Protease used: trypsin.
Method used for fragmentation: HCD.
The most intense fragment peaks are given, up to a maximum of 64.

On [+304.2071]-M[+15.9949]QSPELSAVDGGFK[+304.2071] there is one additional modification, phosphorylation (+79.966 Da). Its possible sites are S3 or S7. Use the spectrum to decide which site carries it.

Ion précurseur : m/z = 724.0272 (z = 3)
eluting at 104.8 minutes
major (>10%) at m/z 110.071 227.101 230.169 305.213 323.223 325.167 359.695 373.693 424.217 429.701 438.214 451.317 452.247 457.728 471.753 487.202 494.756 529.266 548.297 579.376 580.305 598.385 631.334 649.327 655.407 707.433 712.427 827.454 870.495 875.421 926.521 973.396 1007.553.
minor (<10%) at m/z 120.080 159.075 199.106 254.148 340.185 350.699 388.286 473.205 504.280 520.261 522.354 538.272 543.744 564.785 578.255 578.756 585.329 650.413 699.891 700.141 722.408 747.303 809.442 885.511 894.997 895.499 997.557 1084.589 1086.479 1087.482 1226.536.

The location is S3: [+304.2071]-M[+15.9949]QS[+79.9663]PELSAVDGGFK[+304.2071]. Ion(s) b3 at 747.303, b5 at 973.396 and y8 at 1084.589: match for S3, no match for S7.

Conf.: 0.99
Explained peaks: y1 (451.317); y2 (598.385); y3 (655.407); y4 (712.427); y5 (827.454); y6 (926.521); y7 (997.557); y8 (1084.589); b1 (452.247); b2 (580.305); b3 (747.303); b5 (973.396); b6 (1086.479); y5-H2O (809.442); b3-H3PO4 (649.327); b5-H3PO4 (875.421); b8-H2O (1226.536); int(SA) (159.075); int(PE-CO) (199.106); int(PE) (227.101); int(PEL) (340.185); imm F (120.080); cleaved tag (305.213); b6 M+1 (1087.482)